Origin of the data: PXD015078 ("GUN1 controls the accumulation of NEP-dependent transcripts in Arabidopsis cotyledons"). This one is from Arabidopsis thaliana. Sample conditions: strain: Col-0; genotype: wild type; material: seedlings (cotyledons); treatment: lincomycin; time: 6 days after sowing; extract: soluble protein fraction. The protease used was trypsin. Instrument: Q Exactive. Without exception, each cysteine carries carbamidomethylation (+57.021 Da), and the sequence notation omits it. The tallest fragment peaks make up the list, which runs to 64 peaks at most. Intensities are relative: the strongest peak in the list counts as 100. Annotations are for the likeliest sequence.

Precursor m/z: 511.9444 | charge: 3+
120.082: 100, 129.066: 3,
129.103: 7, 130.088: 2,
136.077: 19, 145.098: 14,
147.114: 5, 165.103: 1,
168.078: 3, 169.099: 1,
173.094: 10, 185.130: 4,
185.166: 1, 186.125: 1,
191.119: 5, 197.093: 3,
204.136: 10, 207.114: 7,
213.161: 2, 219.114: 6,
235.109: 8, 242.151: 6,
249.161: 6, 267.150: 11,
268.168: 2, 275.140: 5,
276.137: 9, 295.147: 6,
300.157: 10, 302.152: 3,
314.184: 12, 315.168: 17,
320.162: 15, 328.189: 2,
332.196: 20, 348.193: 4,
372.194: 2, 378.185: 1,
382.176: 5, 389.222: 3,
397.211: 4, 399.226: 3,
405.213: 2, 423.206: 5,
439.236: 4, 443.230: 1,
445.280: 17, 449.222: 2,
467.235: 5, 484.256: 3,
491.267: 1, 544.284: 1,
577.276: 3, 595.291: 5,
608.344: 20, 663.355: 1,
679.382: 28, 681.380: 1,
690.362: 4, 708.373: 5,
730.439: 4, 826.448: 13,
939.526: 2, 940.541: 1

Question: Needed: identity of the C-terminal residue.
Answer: The residue is lysine (K).

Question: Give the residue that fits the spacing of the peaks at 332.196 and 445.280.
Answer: The gap equals 113.084 and corresponds to leucine or isoleucine (L/I), which has a residue mass of 113.084.

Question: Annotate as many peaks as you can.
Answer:
imm F	120.082
y1-H2O	129.103
y1-NH3	130.088
imm Y	136.077
a2	145.098
y1	147.114
b2	173.094
y2-H2O	186.125
internal-AF-CO	191.119
y2	204.136
internal-AY-CO	207.114
internal-AF	219.114
internal-AY	235.109
internal-QL	242.151
internal-FF-CO	267.150
internal-FQ	276.137
internal-FF	295.147
b3-H2O	302.152
y3-H2O	314.184
y3-NH3	315.168
b3	320.162
y3	332.196
internal-AYI	348.193
internal-FAY	382.176
internal-FQL	389.222
y7-NH3++	405.213
internal-FFQ	423.206
a4	439.236
y4	445.280
b4-H2O	449.222
b4	467.235
b5-H2O	577.276
b5	595.291
y5	608.344
y6	679.382
y11++	681.380
b6-H2O	690.362
b6	708.373
y7	826.448
y8	939.526

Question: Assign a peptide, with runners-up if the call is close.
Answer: TAFFQLFAYIQGK
Est. probability: 99%